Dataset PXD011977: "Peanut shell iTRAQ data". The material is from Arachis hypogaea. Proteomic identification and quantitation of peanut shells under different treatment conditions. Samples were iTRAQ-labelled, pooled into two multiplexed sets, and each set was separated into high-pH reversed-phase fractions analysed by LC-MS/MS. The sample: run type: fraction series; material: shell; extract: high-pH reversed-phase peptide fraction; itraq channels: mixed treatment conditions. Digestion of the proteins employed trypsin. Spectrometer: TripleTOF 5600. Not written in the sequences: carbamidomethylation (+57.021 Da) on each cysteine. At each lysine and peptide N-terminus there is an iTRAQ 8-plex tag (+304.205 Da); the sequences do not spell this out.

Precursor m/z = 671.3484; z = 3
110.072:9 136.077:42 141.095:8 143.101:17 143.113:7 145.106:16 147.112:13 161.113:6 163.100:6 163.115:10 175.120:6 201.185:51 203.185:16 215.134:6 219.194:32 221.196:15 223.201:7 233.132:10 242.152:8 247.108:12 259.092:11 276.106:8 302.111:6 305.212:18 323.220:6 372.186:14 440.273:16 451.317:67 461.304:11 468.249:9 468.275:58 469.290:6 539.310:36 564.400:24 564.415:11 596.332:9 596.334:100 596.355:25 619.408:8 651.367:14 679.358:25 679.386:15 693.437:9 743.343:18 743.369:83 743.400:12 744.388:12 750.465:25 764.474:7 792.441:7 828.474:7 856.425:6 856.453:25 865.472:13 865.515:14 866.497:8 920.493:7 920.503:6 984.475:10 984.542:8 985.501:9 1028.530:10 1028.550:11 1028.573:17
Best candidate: YAGM(ox)LQYDGELK
P(correct): 99%
Alternatives: nothing close
Chemical formula: C76[13C]14H142N20[15N]2O27S | Precursor error: -15.5 ppm | Matched intensity: 44% | Backbone bonds with an ion: 10 of 11 | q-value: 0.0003 | Observed mass: 2011.023 Da | Order not fixed by the main ion series: Y7-D8
Peak labels:
110.072 9 unassigned
136.077 42 imm. Y
141.095 8 unassigned
143.101 17 unassigned
143.113 7 unassigned
145.106 16 unassigned
147.112 13 unassigned
161.113 6 unassigned
163.100 6 unassigned
163.115 10 unassigned
175.120 6 unassigned
201.185 51 unassigned
203.185 16 unassigned
215.134 6 unassigned
219.194 32 unassigned
221.196 15 unassigned
223.201 7 unassigned
233.132 10 unassigned
242.152 8 unassigned
247.108 12 unassigned
259.092 11 unassigned
276.106 8 unassigned
302.111 6 unassigned
305.212 18 intact tag
323.220 6 unassigned
372.186 14 unassigned
440.273 16 unassigned
451.317 67 y1+
461.304 11 unassigned
468.249 9 unassigned
468.275 58 b1+
469.290 6 unassigned
539.310 36 b2+
564.400 24 y2+
564.415 11 unassigned
596.332 9 unassigned
596.334 100 b3+
596.355 25 unassigned
619.408 8 unassigned
651.367 14 unassigned
679.358 25 unassigned
679.386 15 unassigned
693.437 9 y3+
743.343 18 unassigned
743.369 83 b4+
743.400 12 unassigned
744.388 12 unassigned
750.465 25 y4+
764.474 7 unassigned
792.441 7 unassigned
828.474 7 unassigned
856.425 6 unassigned
856.453 25 b5+
865.472 13 unassigned
865.515 14 unassigned
866.497 8 unassigned
920.493 7 unassigned
920.503 6 unassigned
984.475 10 unassigned
984.542 8 unassigned
985.501 9 unassigned
1028.530 10 unassigned
1028.550 11 y6+
1028.573 17 unassigned